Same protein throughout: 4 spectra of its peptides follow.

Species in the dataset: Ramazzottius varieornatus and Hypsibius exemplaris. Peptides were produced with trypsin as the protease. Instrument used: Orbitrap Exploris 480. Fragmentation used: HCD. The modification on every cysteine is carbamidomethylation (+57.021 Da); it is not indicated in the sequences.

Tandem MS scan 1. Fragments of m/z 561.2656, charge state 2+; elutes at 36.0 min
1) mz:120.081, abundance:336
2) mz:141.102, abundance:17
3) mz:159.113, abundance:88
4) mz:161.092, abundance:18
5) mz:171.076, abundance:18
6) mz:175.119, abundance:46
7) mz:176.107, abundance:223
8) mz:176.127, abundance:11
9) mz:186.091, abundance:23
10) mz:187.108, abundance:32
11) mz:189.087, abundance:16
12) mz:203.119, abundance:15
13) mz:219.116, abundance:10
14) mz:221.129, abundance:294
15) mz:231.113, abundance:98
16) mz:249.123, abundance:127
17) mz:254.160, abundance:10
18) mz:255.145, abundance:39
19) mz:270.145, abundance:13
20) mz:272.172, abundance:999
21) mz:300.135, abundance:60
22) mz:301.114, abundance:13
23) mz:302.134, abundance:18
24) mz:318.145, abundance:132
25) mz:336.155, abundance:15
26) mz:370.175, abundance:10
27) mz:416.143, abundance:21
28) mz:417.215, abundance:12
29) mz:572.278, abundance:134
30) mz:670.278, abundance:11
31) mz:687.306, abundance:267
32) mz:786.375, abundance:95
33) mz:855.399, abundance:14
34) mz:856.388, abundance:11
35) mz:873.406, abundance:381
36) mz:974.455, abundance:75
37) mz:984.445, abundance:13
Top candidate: FTSVDGQDPR
Estimated confidence: near certain
Matched peaks:
1) mz:120.081, abundance:336, ann:immonium F
2) mz:141.102, abundance:17, ann:none
3) mz:159.113, abundance:88, ann:int SV-CO
4) mz:161.092, abundance:18, ann:int TS-CO
5) mz:171.076, abundance:18, ann:int TS-H2O
6) mz:175.119, abundance:46, ann:y1
7) mz:176.107, abundance:223, ann:none
8) mz:176.127, abundance:11, ann:none
9) mz:186.091, abundance:23, ann:none
10) mz:187.108, abundance:32, ann:int SV
11) mz:189.087, abundance:16, ann:int TS
12) mz:203.119, abundance:15, ann:none
13) mz:219.116, abundance:10, ann:none
14) mz:221.129, abundance:294, ann:a2
15) mz:231.113, abundance:98, ann:b2-H2O
16) mz:249.123, abundance:127, ann:b2
17) mz:254.160, abundance:10, ann:y2-H2O
18) mz:255.145, abundance:39, ann:y2-NH3
19) mz:270.145, abundance:13, ann:none
20) mz:272.172, abundance:999, ann:y2
21) mz:300.135, abundance:60, ann:none
22) mz:301.114, abundance:13, ann:int DGQ
23) mz:302.134, abundance:18, ann:int SVD
24) mz:318.145, abundance:132, ann:b3-H2O
25) mz:336.155, abundance:15, ann:b3
26) mz:370.175, abundance:10, ann:y3-NH3
27) mz:416.143, abundance:21, ann:int DGQD
28) mz:417.215, abundance:12, ann:b4-H2O
29) mz:572.278, abundance:134, ann:y5
30) mz:670.278, abundance:11, ann:y6-NH3
31) mz:687.306, abundance:267, ann:y6
32) mz:786.375, abundance:95, ann:y7
33) mz:855.399, abundance:14, ann:y8-H2O
34) mz:856.388, abundance:11, ann:none
35) mz:873.406, abundance:381, ann:y8
36) mz:974.455, abundance:75, ann:y9
37) mz:984.445, abundance:13, ann:none

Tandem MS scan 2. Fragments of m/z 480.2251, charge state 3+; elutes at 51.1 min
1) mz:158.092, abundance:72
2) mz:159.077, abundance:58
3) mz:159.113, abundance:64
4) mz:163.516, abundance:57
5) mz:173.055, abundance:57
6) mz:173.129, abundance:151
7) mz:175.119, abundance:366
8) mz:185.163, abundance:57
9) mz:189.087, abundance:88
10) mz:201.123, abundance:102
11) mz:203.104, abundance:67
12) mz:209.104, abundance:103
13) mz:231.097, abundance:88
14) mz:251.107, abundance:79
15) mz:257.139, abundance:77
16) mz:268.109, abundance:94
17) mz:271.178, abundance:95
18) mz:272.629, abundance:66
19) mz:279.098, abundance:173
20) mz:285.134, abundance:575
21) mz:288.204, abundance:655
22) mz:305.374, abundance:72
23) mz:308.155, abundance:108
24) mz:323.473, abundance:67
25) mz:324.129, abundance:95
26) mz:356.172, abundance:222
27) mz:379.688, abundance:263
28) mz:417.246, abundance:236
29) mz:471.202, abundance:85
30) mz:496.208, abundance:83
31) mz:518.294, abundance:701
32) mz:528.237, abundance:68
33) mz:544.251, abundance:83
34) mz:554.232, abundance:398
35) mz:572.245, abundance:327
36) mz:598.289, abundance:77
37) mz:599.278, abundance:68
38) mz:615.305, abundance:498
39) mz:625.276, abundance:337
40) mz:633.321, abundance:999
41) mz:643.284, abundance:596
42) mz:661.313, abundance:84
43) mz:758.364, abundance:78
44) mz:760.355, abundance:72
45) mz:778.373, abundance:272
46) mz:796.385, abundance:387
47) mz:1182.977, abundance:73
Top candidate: FHADTAYDTELR
Estimated confidence: near certain
Matched peaks:
1) mz:158.092, abundance:72, ann:y1-NH3
2) mz:159.077, abundance:58, ann:none
3) mz:159.113, abundance:64, ann:none
4) mz:163.516, abundance:57, ann:none
5) mz:173.055, abundance:57, ann:none
6) mz:173.129, abundance:151, ann:none
7) mz:175.119, abundance:366, ann:y1
8) mz:185.163, abundance:57, ann:none
9) mz:189.087, abundance:88, ann:none
10) mz:201.123, abundance:102, ann:none
11) mz:203.104, abundance:67, ann:int TE-CO
12) mz:209.104, abundance:103, ann:int HA
13) mz:231.097, abundance:88, ann:int TE
14) mz:251.107, abundance:79, ann:none
15) mz:257.139, abundance:77, ann:a2
16) mz:268.109, abundance:94, ann:none
17) mz:271.178, abundance:95, ann:y2-NH3
18) mz:272.629, abundance:66, ann:none
19) mz:279.098, abundance:173, ann:int YD
20) mz:285.134, abundance:575, ann:b2
21) mz:288.204, abundance:655, ann:y2
22) mz:305.374, abundance:72, ann:none
23) mz:308.155, abundance:108, ann:y5-H2O²⁺
24) mz:323.473, abundance:67, ann:none
25) mz:324.129, abundance:95, ann:int HAD
26) mz:356.172, abundance:222, ann:b3
27) mz:379.688, abundance:263, ann:none
28) mz:417.246, abundance:236, ann:y3
29) mz:471.202, abundance:85, ann:b4
30) mz:496.208, abundance:83, ann:none
31) mz:518.294, abundance:701, ann:y4
32) mz:528.237, abundance:68, ann:none
33) mz:544.251, abundance:83, ann:a5
34) mz:554.232, abundance:398, ann:b5-H2O
35) mz:572.245, abundance:327, ann:b5
36) mz:598.289, abundance:77, ann:none
37) mz:599.278, abundance:68, ann:none
38) mz:615.305, abundance:498, ann:y5-H2O
39) mz:625.276, abundance:337, ann:b6-H2O
40) mz:633.321, abundance:999, ann:y5
41) mz:643.284, abundance:596, ann:b6
42) mz:661.313, abundance:84, ann:none
43) mz:758.364, abundance:78, ann:none
44) mz:760.355, abundance:72, ann:none
45) mz:778.373, abundance:272, ann:y6-H2O
46) mz:796.385, abundance:387, ann:y6
47) mz:1182.977, abundance:73, ann:none

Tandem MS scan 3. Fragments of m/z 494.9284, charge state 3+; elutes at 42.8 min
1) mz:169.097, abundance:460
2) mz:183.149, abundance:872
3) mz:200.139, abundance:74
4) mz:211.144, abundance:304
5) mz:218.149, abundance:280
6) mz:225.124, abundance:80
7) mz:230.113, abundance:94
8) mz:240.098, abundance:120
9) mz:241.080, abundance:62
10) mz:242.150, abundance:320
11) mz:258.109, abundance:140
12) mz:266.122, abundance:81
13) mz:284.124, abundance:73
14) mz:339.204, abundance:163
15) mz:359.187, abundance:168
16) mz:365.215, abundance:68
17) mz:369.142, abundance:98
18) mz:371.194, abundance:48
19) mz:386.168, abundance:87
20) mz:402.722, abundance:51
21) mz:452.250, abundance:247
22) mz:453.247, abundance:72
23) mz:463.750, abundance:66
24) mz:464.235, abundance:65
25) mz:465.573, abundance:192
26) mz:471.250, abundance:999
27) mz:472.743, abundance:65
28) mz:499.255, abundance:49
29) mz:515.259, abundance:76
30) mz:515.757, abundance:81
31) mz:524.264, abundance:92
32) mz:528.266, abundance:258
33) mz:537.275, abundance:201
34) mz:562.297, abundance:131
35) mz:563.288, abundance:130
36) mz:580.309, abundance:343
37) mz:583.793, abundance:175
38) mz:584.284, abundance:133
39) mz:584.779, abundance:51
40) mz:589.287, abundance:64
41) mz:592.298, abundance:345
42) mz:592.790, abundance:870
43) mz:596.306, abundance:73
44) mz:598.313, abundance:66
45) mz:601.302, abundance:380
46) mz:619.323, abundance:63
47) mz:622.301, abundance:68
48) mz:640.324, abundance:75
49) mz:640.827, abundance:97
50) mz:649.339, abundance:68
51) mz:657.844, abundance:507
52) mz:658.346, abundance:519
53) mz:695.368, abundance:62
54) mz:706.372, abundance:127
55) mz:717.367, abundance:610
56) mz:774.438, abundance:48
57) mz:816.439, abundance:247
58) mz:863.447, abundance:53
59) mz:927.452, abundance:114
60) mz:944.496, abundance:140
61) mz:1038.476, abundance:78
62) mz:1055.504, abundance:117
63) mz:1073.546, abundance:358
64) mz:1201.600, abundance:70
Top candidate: APLQEQVHQSFAK
Estimated confidence: near certain
Matched peaks:
1) mz:169.097, abundance:460, ann:b2
2) mz:183.149, abundance:872, ann:int PL-CO
3) mz:200.139, abundance:74, ann:y2-H2O
4) mz:211.144, abundance:304, ann:int PL
5) mz:218.149, abundance:280, ann:y2
6) mz:225.124, abundance:80, ann:none
7) mz:230.113, abundance:94, ann:int QE-CO
8) mz:240.098, abundance:120, ann:int QE-H2O
9) mz:241.080, abundance:62, ann:none
10) mz:242.150, abundance:320, ann:int LQ
11) mz:258.109, abundance:140, ann:int QE
12) mz:266.122, abundance:81, ann:int HQ
13) mz:284.124, abundance:73, ann:none
14) mz:339.204, abundance:163, ann:int PLQ
15) mz:359.187, abundance:168, ann:y6²⁺
16) mz:365.215, abundance:68, ann:y3
17) mz:369.142, abundance:98, ann:none
18) mz:371.194, abundance:48, ann:int LQE
19) mz:386.168, abundance:87, ann:int QEQ
20) mz:402.722, abundance:51, ann:none
21) mz:452.250, abundance:247, ann:y4
22) mz:453.247, abundance:72, ann:none
23) mz:463.750, abundance:66, ann:y8-H2O²⁺
24) mz:464.235, abundance:65, ann:y8-NH3²⁺
25) mz:465.573, abundance:192, ann:none
26) mz:471.250, abundance:999, ann:y12³⁺
27) mz:472.743, abundance:65, ann:none
28) mz:499.255, abundance:49, ann:int LQEQ
29) mz:515.259, abundance:76, ann:none
30) mz:515.757, abundance:81, ann:none
31) mz:524.264, abundance:92, ann:none
32) mz:528.266, abundance:258, ann:y9-H2O²⁺
33) mz:537.275, abundance:201, ann:y9²⁺
34) mz:562.297, abundance:131, ann:y5-H2O
35) mz:563.288, abundance:130, ann:y5-NH3
36) mz:580.309, abundance:343, ann:y5
37) mz:583.793, abundance:175, ann:none
38) mz:584.284, abundance:133, ann:none
39) mz:584.779, abundance:51, ann:none
40) mz:589.287, abundance:64, ann:none
41) mz:592.298, abundance:345, ann:y10-H2O²⁺
42) mz:592.790, abundance:870, ann:y10-NH3²⁺
43) mz:596.306, abundance:73, ann:int PLQEQ
44) mz:598.313, abundance:66, ann:none
45) mz:601.302, abundance:380, ann:y10²⁺
46) mz:619.323, abundance:63, ann:none
47) mz:622.301, abundance:68, ann:none
48) mz:640.324, abundance:75, ann:none
49) mz:640.827, abundance:97, ann:none
50) mz:649.339, abundance:68, ann:none
51) mz:657.844, abundance:507, ann:y11²⁺
52) mz:658.346, abundance:519, ann:y11²⁺ M+1
53) mz:695.368, abundance:62, ann:int PLQEQV
54) mz:706.372, abundance:127, ann:y12²⁺
55) mz:717.367, abundance:610, ann:y6
56) mz:774.438, abundance:48, ann:none
57) mz:816.439, abundance:247, ann:y7
58) mz:863.447, abundance:53, ann:none
59) mz:927.452, abundance:114, ann:none
60) mz:944.496, abundance:140, ann:y8
61) mz:1038.476, abundance:78, ann:none
62) mz:1055.504, abundance:117, ann:none
63) mz:1073.546, abundance:358, ann:y9
64) mz:1201.600, abundance:70, ann:y10

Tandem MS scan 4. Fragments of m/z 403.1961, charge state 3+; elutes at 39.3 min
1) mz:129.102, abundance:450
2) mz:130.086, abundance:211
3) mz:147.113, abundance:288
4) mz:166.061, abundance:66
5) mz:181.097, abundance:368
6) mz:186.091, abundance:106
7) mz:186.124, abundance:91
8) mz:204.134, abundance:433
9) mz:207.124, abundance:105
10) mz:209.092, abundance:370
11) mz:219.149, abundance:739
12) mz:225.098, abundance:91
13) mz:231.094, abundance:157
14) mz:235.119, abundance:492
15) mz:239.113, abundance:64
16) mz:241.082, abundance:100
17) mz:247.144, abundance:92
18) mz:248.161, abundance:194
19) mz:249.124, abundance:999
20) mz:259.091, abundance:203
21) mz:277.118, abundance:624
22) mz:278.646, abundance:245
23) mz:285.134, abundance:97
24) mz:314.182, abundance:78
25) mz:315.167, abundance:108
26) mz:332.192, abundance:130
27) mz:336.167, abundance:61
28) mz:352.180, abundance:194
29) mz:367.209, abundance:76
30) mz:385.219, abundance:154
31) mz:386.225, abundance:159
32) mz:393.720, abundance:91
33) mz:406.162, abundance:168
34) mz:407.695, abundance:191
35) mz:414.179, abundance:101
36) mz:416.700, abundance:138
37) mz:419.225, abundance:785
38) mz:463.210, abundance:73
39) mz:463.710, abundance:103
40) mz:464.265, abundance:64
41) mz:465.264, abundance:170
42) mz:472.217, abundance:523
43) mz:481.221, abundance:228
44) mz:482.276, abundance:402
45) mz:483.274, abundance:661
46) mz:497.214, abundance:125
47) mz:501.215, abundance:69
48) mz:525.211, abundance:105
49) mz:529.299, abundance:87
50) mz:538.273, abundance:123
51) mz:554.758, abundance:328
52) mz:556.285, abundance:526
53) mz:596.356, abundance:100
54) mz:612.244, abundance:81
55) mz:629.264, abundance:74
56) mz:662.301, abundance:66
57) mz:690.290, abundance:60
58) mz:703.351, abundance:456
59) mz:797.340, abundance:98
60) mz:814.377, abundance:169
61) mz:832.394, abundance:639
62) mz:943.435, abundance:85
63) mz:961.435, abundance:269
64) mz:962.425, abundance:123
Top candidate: VFEEFHSQGK
Estimated confidence: near certain
Matched peaks:
1) mz:129.102, abundance:450, ann:y1-H2O
2) mz:130.086, abundance:211, ann:y1-NH3
3) mz:147.113, abundance:288, ann:y1
4) mz:166.061, abundance:66, ann:none
5) mz:181.097, abundance:368, ann:none
6) mz:186.091, abundance:106, ann:none
7) mz:186.124, abundance:91, ann:y2-H2O
8) mz:204.134, abundance:433, ann:y2
9) mz:207.124, abundance:105, ann:none
10) mz:209.092, abundance:370, ann:none
11) mz:219.149, abundance:739, ann:a2
12) mz:225.098, abundance:91, ann:int HS
13) mz:231.094, abundance:157, ann:none
14) mz:235.119, abundance:492, ann:none
15) mz:239.113, abundance:64, ann:none
16) mz:241.082, abundance:100, ann:int EE-H2O
17) mz:247.144, abundance:92, ann:b2
18) mz:248.161, abundance:194, ann:none
19) mz:249.124, abundance:999, ann:int FE-CO
20) mz:259.091, abundance:203, ann:int EE
21) mz:277.118, abundance:624, ann:int FE
22) mz:278.646, abundance:245, ann:y5²⁺
23) mz:285.134, abundance:97, ann:int FH
24) mz:314.182, abundance:78, ann:y3-H2O
25) mz:315.167, abundance:108, ann:y3-NH3
26) mz:332.192, abundance:130, ann:y3
27) mz:336.167, abundance:61, ann:none
28) mz:352.180, abundance:194, ann:y6²⁺
29) mz:367.209, abundance:76, ann:none
30) mz:385.219, abundance:154, ann:none
31) mz:386.225, abundance:159, ann:none
32) mz:393.720, abundance:91, ann:none
33) mz:406.162, abundance:168, ann:int FEE
34) mz:407.695, abundance:191, ann:y7-H2O²⁺
35) mz:414.179, abundance:101, ann:int EFH
36) mz:416.700, abundance:138, ann:y7²⁺
37) mz:419.225, abundance:785, ann:y4
38) mz:463.210, abundance:73, ann:none
39) mz:463.710, abundance:103, ann:none
40) mz:464.265, abundance:64, ann:none
41) mz:465.264, abundance:170, ann:none
42) mz:472.217, abundance:523, ann:y8-H2O²⁺
43) mz:481.221, abundance:228, ann:y8²⁺
44) mz:482.276, abundance:402, ann:none
45) mz:483.274, abundance:661, ann:none
46) mz:497.214, abundance:125, ann:none
47) mz:501.215, abundance:69, ann:none
48) mz:525.211, abundance:105, ann:none
49) mz:529.299, abundance:87, ann:none
50) mz:538.273, abundance:123, ann:y5-H2O
51) mz:554.758, abundance:328, ann:y9²⁺
52) mz:556.285, abundance:526, ann:y5
53) mz:596.356, abundance:100, ann:none
54) mz:612.244, abundance:81, ann:none
55) mz:629.264, abundance:74, ann:none
56) mz:662.301, abundance:66, ann:none
57) mz:690.290, abundance:60, ann:none
58) mz:703.351, abundance:456, ann:y6
59) mz:797.340, abundance:98, ann:none
60) mz:814.377, abundance:169, ann:y7-H2O
61) mz:832.394, abundance:639, ann:y7
62) mz:943.435, abundance:85, ann:y8-H2O
63) mz:961.435, abundance:269, ann:y8
64) mz:962.425, abundance:123, ann:none

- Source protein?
  NADP-dependent oxidoreductase domain-containing protein (RvY_07712-1, A0A1D1V3F8, Ramazzottius varieornatus).

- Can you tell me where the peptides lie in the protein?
  FTSVDGQDPR (126-135), APLQEQVHQSFAK (143-155), VFEEFHSQGK (186-195), FHADTAYDTELR (228-239).

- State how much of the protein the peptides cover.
  45 of 336 residues covered (13%).